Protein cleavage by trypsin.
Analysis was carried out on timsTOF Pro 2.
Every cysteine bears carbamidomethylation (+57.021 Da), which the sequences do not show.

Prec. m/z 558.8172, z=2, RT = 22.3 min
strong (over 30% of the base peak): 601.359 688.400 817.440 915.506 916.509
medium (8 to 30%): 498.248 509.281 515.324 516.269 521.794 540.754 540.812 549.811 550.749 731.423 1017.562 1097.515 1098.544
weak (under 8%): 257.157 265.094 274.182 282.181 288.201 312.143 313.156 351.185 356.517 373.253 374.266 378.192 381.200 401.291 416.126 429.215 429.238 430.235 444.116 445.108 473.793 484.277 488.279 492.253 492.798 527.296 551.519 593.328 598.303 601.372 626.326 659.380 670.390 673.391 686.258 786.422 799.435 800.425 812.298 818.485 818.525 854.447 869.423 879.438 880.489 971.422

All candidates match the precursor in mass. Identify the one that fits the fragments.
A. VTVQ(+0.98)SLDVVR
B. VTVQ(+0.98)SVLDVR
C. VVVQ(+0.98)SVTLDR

A, sequence VTVQ(+0.98)SLDVVR.

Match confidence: 0.99
Ion assignments:
y2-NH3	257.16
y2	274.18
b3-H2O	282.18
y3	373.25
b4	429.24
y4	488.28
b5-H2O	498.25
y9(2+)	509.28
b5	516.27
precursor-H2O(2+)	549.81
y5	601.37
y6-H2O	670.39
y6	688.40
y7-H2O	799.44
y7-NH3	800.43
y7	817.44
y8	916.51
y9	1017.56